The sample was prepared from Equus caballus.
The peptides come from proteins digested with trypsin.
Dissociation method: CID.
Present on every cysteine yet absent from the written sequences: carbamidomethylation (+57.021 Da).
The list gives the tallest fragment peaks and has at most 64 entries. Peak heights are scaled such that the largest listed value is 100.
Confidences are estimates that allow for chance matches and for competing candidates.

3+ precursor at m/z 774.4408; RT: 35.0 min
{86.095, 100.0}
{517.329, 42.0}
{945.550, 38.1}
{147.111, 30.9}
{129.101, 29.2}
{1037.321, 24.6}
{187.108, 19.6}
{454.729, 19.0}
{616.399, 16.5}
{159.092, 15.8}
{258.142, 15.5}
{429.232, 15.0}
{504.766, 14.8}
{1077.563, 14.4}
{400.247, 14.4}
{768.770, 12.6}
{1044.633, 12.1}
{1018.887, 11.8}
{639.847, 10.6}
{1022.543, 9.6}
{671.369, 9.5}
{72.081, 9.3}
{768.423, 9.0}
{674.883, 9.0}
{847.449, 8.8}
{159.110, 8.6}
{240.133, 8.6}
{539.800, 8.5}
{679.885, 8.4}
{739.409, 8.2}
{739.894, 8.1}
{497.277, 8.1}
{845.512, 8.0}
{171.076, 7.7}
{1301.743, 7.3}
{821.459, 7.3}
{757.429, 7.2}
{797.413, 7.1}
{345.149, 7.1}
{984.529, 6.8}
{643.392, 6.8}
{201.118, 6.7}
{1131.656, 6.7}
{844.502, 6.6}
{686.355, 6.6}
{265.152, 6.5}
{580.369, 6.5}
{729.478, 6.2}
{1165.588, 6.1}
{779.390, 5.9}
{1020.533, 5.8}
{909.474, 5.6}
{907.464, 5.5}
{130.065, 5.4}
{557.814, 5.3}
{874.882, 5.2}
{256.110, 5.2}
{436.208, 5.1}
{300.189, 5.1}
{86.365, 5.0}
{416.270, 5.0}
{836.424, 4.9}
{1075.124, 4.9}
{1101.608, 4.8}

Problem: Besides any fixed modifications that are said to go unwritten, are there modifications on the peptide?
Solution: No modification to report.

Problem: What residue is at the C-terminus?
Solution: Lysine [K].

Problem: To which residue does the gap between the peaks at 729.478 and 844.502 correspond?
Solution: The spacing of 115.024 matches aspartate (D), whose residue mass is 115.027.

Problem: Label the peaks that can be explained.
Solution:
147.111	y1
517.329	y5
616.399	y6
729.478	y7
844.502	y8
945.550	y9
1044.633	y10
1131.656	y11
1301.743	y13
836.424	b7
907.464	b8
1020.533	b9
1077.563	b10
739.409	b14^2
129.101	y1-18
300.189	y6-17^2
557.814	y11-17^2
679.885	b13-18^2
1022.543	b20-18^2
768.423	prec-18^3
768.770	prec-17^3
240.133	GLS-18 internal
258.142	GLS internal
429.232	VTDL internal
72.081	Imm-V
86.095	Imm-L/I
159.092	Imm-W

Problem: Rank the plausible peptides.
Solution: LKGYTSWAIGLSVTDLVGSILK - 0.99

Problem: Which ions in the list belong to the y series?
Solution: y1, y5, y6, y7, y8, y9, y10, y11 and y13.